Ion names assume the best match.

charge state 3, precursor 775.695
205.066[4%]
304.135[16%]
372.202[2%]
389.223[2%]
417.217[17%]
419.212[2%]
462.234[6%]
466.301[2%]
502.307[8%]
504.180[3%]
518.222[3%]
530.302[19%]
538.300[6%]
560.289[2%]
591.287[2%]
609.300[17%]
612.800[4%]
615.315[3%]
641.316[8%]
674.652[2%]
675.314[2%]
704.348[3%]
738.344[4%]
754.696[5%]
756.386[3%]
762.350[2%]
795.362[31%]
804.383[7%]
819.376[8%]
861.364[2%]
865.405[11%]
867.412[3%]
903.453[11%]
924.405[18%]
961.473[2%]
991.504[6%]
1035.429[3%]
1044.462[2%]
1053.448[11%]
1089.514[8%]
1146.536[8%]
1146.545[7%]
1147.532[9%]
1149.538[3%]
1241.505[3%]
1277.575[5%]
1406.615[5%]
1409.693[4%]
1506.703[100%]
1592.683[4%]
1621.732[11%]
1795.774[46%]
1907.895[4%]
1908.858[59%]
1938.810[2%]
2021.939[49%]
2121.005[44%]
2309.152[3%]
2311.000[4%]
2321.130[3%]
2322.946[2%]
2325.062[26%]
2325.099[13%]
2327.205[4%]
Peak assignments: y4 (538.300), y7 +PDD (865.405), y9 +HF (1149.538), y12 +PPY (1506.703), y13 +D (1621.732), y14 +C[Propionamide] (1795.774), y15 +L (1908.858), y16 +L (2021.939), y16^3 (674.652), y17 +V (2121.005), b2 +GM[Oxidation] (205.066), b3 +V (304.135), b4 +L (417.217), b5 +L (530.302), b6 +C[Propionamide] (704.348), b7 +D (819.376), b5-CH4SO (466.301), a4 (389.223), a5 (502.307), p (2325.062)
Assignment: GM[Oxidation]VLLC[Propionamide]DPPYHFPDDLSYR
Match confidence: almost certain, 98%
Monoisotopic mass: 2324.0606 Da | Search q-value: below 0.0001 | Protein match: Contactin-1 (CNTN1, Q12860) | Location: 153-171 | Organism: Homo sapiens

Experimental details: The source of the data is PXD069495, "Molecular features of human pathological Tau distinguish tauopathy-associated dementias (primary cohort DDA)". The sample was sourced from Homo sapiens. Recorded for this sample: material: cerebral cortex; clinical group: chronic traumatic encephalopathy; extract: sarkosyl-insoluble fraction. The protease here was trypsin. Measurements were performed with timsTOF Pro as the instrument.